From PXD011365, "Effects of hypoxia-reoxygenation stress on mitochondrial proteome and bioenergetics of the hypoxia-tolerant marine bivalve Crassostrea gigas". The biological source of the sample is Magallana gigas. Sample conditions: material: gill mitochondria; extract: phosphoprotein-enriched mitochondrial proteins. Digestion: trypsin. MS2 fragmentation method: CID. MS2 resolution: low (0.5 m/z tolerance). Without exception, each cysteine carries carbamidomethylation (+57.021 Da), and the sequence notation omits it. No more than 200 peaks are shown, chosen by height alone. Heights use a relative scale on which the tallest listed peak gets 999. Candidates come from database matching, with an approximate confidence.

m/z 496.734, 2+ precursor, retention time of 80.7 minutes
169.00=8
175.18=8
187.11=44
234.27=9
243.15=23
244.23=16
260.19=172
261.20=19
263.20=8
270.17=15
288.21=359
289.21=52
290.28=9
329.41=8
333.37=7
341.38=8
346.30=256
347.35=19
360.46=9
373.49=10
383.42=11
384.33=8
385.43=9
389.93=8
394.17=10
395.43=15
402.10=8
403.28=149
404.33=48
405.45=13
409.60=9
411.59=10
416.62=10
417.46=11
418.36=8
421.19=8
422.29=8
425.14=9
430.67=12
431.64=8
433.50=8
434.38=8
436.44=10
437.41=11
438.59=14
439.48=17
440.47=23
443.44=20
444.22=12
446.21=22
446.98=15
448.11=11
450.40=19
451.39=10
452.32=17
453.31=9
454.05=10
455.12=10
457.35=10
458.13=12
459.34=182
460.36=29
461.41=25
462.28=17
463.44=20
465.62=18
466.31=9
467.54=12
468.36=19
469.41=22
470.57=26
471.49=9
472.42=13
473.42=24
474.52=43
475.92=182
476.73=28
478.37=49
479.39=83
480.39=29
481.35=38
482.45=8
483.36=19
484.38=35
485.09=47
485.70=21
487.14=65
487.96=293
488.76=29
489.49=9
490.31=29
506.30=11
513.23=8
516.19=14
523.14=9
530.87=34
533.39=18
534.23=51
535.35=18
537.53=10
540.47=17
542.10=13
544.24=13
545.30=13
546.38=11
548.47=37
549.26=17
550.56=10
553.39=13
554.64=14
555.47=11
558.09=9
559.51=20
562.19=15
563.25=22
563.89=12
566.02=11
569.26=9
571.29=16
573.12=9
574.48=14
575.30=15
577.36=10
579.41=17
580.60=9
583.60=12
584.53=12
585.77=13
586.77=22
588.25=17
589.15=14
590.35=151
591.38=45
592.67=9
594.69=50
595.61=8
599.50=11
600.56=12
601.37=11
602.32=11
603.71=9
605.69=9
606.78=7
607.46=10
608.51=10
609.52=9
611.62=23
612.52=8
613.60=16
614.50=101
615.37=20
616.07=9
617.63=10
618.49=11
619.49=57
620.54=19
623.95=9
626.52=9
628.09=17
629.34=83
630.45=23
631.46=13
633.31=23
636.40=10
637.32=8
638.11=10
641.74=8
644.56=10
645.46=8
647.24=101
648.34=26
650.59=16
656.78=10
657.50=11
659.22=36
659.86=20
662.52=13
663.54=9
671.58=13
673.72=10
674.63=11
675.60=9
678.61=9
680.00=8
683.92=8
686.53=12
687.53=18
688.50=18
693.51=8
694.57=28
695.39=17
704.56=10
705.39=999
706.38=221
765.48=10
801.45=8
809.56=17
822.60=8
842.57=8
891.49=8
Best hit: TWDMLGNR
Probability: 99%
Mods: none; Monoisotopic mass: 991.4546 Da; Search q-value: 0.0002; Measured neutral mass: 991.453 Da
Fragment ions: y6 705.39, b2 288.21, parent-H2O++ 487.96, y3 346.30, y6 isotope 706.38, y4 459.34, a2 260.19, y5 590.35, b3 403.28, b5 647.24, b5-H2O 629.34, y2 289.21, b4 534.23, b3 isotope 404.33, y5 isotope 591.38, y4 isotope 460.36, b5 isotope 648.34, b5-H2O isotope 630.45, y7++ 446.21, b4 isotope 535.35